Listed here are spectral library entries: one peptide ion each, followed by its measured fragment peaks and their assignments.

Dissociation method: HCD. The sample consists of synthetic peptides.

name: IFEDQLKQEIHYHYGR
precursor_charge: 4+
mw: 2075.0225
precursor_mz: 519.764
data:
  120.081: 12  # immonium F
  129.102: 8
  147.113: 3
  157.134: 5
  171.113: 4
  175.119: 3  # y1
  187.144: 4
  215.139: 4
  233.165: 16  # a2
  261.160: 6  # b2
  362.182: 4
  411.758: 3
  416.696: 4  # y6²⁺
  425.233: 6
  425.734: 8
  473.239: 6  # y7²⁺
  481.599: 6
  481.932: 11
  513.933: 5
  532.264: 5  # y4
  562.950: 8  # y13³⁺
  563.285: 10  # y13³⁺ M+1
  599.961: 15
  601.791: 4  # y9²⁺
  605.964: 53  # y14³⁺
  649.310: 4
  651.842: 7
  654.987: 100  # y15³⁺
  665.839: 5  # y10²⁺
  671.382: 10
  671.884: 10
  687.864: 7
  695.331: 4  # y5
  721.901: 7
  722.397: 8
  723.359: 9
  843.925: 3  # y13²⁺
  844.422: 4  # y13²⁺ M+1
  849.459: 8
  850.462: 9
Estimated confidence: high, 99%

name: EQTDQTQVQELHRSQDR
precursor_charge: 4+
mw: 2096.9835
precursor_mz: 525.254
data:
  129.066: 12
  212.103: 11
  240.098: 38  # b2-H2O
  258.109: 6  # b2
  341.145: 11  # b3-H2O
  423.221: 7  # y10³⁺
  456.173: 6  # b4-H2O
  460.236: 7
  460.978: 9  # y15⁴⁺
  461.229: 9  # y15⁴⁺ M+1
  465.909: 6  # y11³⁺
  499.591: 30  # y12³⁺
  507.737: 12
  507.989: 9
  511.749: 10
  511.993: 41
  512.242: 43
  515.763: 7
  516.250: 86
  516.498: 79
  518.921: 8
  519.584: 8
  520.761: 29  # y8²⁺
  521.000: 22  # prec-NH3⁴⁺
  521.256: 18  # prec-NH3⁴⁺ M+1
  536.274: 12
  536.604: 25
  542.277: 23  # y13³⁺
  574.616: 9
  574.947: 14
  580.620: 44  # y14³⁺
  584.795: 46  # y9²⁺
  602.627: 6
  608.300: 17
  608.631: 24
  614.303: 100  # y15³⁺
  634.329: 52  # y10²⁺
  698.358: 19  # y11²⁺
  748.882: 19  # y12²⁺
  812.918: 6  # y13²⁺
Estimated confidence: high, 99%